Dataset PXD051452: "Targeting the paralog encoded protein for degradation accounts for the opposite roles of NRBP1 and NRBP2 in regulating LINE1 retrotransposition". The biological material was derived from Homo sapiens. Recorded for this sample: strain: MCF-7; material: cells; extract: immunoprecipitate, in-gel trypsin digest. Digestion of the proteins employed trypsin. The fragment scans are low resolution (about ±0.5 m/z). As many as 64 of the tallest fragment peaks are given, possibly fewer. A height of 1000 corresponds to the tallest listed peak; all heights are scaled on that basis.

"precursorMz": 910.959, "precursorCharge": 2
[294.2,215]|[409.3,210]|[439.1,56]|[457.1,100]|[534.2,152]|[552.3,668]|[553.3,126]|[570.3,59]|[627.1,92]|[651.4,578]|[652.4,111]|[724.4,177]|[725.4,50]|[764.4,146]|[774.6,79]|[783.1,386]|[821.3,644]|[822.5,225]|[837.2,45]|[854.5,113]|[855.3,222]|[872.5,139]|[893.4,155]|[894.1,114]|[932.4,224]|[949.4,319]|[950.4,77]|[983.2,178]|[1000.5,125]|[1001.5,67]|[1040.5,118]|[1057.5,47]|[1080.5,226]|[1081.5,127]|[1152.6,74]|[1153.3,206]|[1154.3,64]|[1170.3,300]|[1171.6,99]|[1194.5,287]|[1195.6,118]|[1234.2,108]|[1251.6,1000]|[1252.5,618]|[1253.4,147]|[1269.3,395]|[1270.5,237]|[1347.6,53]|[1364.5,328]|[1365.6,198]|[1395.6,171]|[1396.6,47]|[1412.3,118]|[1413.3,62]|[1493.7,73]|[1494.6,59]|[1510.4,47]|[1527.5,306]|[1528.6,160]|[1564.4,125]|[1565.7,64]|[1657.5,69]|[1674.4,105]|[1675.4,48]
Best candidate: LE(me)AELGNMQGLVE(me)DFK [highly likely]
Formula: C80H129N19O27S
Monoisotopic mass: 1819.9026 Da
Backbone bonds with an ion: 15 of 15
Source protein: Keratin, type II cytoskeletal 8 (KRT8, P05787)
Organism: Homo sapiens
Observed mass: 1819.903 Da
Labelled peaks: {"y11": 1251.6, "y4": 552.3, "y7": 821.3, "y11 M+1": 1252.5, "y5": 651.4, "b12": 1269.3, "y14++": 783.1, "y12": 1364.5, "y8": 949.4, "b14": 1527.5, "b11": 1170.3, "y10": 1194.5, "b12 M+1": 1270.5, "y9": 1080.5, "y8-NH3": 932.4, "b8-NH3": 855.3, "y2": 294.2, "y3": 409.3, "b11-NH3": 1153.3, "y12 M+1": 1365.6, "b9-NH3": 983.2, "b7-NH3": 724.4, "b13-NH3": 1395.6, "b14 M+1": 1528.6, "y4-H2O": 534.2, "y6": 764.4, "b8": 872.5, "y9 M+1": 1081.5, "y4 M+1": 553.3, "y14": 1564.4, "b9": 1000.5, "y10 M+1": 1195.6, "b10-NH3": 1040.5, "y15++": 854.5, "y5 M+1": 652.4, "b15": 1674.4, "b4": 457.1, "b6": 627.1, "y8 M+1": 950.4, "b11-H2O": 1152.6, "y13": 1493.7, "b15-NH3": 1657.5, "b9 M+1": 1001.5, "b11-NH3 M+1": 1154.3, "b5": 570.3, "y13 M+1": 1494.6, "b4-H2O": 439.1, "y12-NH3": 1347.6, "b7-NH3 M+1": 725.4, "b15 M+1": 1675.4, "b10": 1057.5, "b14-NH3": 1510.4, "b13-NH3 M+1": 1396.6}